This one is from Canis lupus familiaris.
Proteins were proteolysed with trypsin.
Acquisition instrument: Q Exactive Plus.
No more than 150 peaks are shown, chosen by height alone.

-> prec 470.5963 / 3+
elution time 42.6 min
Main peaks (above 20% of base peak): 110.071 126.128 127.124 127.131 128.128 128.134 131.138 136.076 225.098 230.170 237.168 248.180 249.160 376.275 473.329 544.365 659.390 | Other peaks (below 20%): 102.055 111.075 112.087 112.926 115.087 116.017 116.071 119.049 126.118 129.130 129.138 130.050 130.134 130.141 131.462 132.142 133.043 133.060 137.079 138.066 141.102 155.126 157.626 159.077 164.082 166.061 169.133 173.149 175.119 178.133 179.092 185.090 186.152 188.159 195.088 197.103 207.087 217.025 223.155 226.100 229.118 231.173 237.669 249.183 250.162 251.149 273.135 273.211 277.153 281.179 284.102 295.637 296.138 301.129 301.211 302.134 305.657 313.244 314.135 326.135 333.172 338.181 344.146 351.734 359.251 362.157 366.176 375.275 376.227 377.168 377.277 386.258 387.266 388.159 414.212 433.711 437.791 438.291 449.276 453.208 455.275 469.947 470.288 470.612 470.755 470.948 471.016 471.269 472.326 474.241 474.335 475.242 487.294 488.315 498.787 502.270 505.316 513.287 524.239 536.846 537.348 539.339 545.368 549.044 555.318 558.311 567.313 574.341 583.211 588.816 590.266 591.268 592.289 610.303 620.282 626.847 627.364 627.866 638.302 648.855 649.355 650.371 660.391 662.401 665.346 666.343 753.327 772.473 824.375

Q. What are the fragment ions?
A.
  376.275 y1
  473.329 y2
  237.168 y2++
  544.365 y3
  659.390 y4
  772.473 y5
  455.275 y6++
  498.787 y7++
  567.313 y8++
  648.855 y9++
  277.153 b2
  414.212 b3
  638.302 b5
  433.711 b7++
  359.251 y1-NH3
  558.311 y8-H2O++
  620.282 b5-H2O
  249.160 a2
  197.103 internal HS-CO
  207.087 internal HS-H2O
  223.155 internal HI-CO
  225.098 internal HS
  229.118 internal ID
  251.149 internal HI
  273.135 internal YH-CO
  301.129 internal YH
  338.181 internal SHI
  344.146 internal HSH-H2O
  362.157 internal HSH
  366.176 internal HID
  388.159 internal YHS
  453.208 internal SHID
  475.242 internal HSHI
  110.071 H immonium
  136.076 Y immonium
  230.170 cleaved tag
  126.118 tag reporter
  126.128 tag reporter
  127.124 tag reporter
  127.131 tag reporter
  128.128 tag reporter
  128.134 tag reporter
  129.130 tag reporter
  129.138 tag reporter
  130.134 tag reporter
  130.141 tag reporter
  131.138 tag reporter
  111.075 H immonium M+1
  132.142 tag reporter M+1
  137.079 Y immonium M+1
  226.100 internal HS M+1
  231.173 cleaved tag M+1
  237.669 y2++ M+1
  250.162 a2 M+1
  302.134 internal YH M+1
  377.277 y1 M+1
  474.335 y2 M+1
  545.368 y3 M+1
  649.355 y9++ M+1
  660.391 y4 M+1

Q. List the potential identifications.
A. IYHSHIDAPK[TMT6plex] (secure)

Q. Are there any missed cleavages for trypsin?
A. Missed sites: 0.

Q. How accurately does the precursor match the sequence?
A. Theory gives m/z 470.5961; the error is then +0.3 ppm.

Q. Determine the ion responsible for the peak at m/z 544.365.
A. The identity of the m/z 544.365 peak is y3: the last 3 residues (APK), charge 1+.

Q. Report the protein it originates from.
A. Ceruloplasmin (CP, A0A8C0S5L9), residues 178 to 187; the same sequence is also encoded elsewhere (other genes: 1).